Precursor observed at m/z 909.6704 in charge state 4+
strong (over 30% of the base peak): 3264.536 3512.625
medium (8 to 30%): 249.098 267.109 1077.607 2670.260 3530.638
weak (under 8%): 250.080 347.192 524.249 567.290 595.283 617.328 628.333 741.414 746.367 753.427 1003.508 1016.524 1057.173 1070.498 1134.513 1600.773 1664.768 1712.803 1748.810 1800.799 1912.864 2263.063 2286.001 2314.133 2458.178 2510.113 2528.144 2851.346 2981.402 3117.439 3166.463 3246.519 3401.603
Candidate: EHPWEVM[Carbamidomethyl]PDLYFYRDPEEIEKEEQAAAEK (confidence 35%)
Matched peaks: y3 347.192; y6 617.328; y7 746.367; y9 1003.508; y14 1600.773; y20 2458.178; y22 2670.260; b2 267.109; b2-H2O 249.098

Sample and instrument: Source organism: Mus musculus. Recorded for this sample: strain: NOD; material: pancreatic islets. Digestion protease: trypsin. The spectra were recorded on timsTOF. Peaks come from MaxQuant's processed lists, in which most multiply charged fragments are given as 1+.